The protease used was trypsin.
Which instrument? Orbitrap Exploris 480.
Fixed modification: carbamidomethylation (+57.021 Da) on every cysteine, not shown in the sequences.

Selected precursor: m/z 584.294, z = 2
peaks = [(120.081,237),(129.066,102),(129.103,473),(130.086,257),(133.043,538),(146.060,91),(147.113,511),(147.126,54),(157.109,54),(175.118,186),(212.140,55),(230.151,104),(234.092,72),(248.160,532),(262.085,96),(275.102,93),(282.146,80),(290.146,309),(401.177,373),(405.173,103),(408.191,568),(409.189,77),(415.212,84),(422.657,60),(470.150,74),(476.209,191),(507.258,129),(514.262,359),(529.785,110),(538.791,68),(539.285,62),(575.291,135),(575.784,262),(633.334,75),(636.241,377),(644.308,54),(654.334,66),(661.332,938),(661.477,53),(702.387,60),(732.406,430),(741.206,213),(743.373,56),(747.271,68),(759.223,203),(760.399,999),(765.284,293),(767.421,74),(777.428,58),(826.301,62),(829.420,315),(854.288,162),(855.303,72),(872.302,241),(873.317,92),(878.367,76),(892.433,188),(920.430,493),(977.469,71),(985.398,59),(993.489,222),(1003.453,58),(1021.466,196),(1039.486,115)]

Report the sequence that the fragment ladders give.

The precursor is at m/z 584.294, its charge is 2+, and its neutral mass is 1166.573 Da.

Here is the y series, read from the C-terminus and starting from water plus a proton (19.018):
y1 147.113: +128.095 = K
y2 248.160: +101.047 = T
y3 408.191: +160.031 = C(+57.02)
y4 507.258: +99.067 = V
y5 654.334: +147.076 = F
Last y ion to whole peptide (MH+): 513.25 = residues left unassigned

b-ion series, N-terminus onward, starting at 1.007 (a proton):
b(n) 401.177: +400.170 = residues left unassigned
b(n) 514.262: +113.085 = L/I
b(n) 661.332: +147.070 = F
b(n) 760.399: +99.067 = V
b(n) 920.430: +160.031 = C(+57.02)
Taking water and the last b ion from MH+ leaves 229.14 = a gap, perhaps K + T

What the steps support is <gap 400.170>LFVCTK; they leave the rest open. Read L as L or I.

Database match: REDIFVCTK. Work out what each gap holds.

The gap of 400.170 is RED, calculated 400.171.
Total: 1166.575 Da calculated, 1166.573 Da from the precursor.

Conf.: confident
Labelled peaks: 120.081 [F immonium] | 129.103 [y1-H2O] | 130.086 [y1-NH3] | 133.043 [C(cam) immonium] | 147.113 [y1] | 230.151 [y2-H2O] | 234.092 [internal CT-CO] | 248.160 [y2] | 262.085 [internal CT] | 401.177 [b3] | 408.191 [y3] | 507.258 [y4] | 514.262 [b4] | 575.291 [precursor-H2O++] | 575.784 [precursor-NH3++] | 633.334 [a5] | 644.308 [b5-NH3] | 654.334 [y5] | 661.332 [b5] | 732.406 [a6] | 743.373 [b6-NH3] | 760.399 [b6] | 892.433 [a7] | 920.430 [b7]